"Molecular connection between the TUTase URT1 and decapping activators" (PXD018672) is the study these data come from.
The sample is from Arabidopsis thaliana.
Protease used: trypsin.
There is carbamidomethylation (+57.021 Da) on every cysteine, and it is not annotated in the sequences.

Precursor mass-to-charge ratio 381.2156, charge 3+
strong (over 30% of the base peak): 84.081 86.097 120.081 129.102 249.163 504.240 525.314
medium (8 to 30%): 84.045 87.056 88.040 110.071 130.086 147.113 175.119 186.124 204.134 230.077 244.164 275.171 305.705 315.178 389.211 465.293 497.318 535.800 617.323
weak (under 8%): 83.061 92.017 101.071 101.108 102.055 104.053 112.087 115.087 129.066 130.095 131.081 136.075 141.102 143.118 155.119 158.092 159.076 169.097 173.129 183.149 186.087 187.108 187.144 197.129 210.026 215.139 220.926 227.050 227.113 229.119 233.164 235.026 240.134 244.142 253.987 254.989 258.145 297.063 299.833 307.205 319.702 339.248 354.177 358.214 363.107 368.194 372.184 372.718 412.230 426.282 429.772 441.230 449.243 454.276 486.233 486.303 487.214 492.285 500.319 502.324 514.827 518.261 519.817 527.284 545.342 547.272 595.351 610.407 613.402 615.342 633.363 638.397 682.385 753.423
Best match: ASRPLLDNAGK (very strong)
Molecular formula: C48H84N16O16; Intensity explained: 63%; Neutral mass: 1140.625 Da
Marked peaks:
147.11	y1+
204.13	y2+
275.17	y3+
389.21	y4+
504.24	y5+
617.32	y6+
492.29	y9++
535.80	y10++
159.08	b2+
315.18	b3+
158.09	b3++
412.23	b4+
525.31	b5+
638.40	b6+
319.70	b6++
753.42	b7+
129.10	y1-H2O+
130.09	y1-NH3+
186.12	y2-H2O+
187.11	y2-NH3+
258.15	y3-NH3+
372.18	y4-NH3+
486.23	y5-H2O+
487.21	y5-NH3+
527.28	y10-NH3++
131.08	a2+
497.32	a5+
101.07	internal AG-CO
129.07	internal AG
186.09	internal NA
229.12	internal LD
230.08	internal DN
244.14	internal SR
454.28	internal SRPL
84.08	Imm-K-NH3
86.10	Imm-L/I
87.06	Imm-N
88.04	Imm-D
101.11	Imm-K
112.09	Imm-R-NH3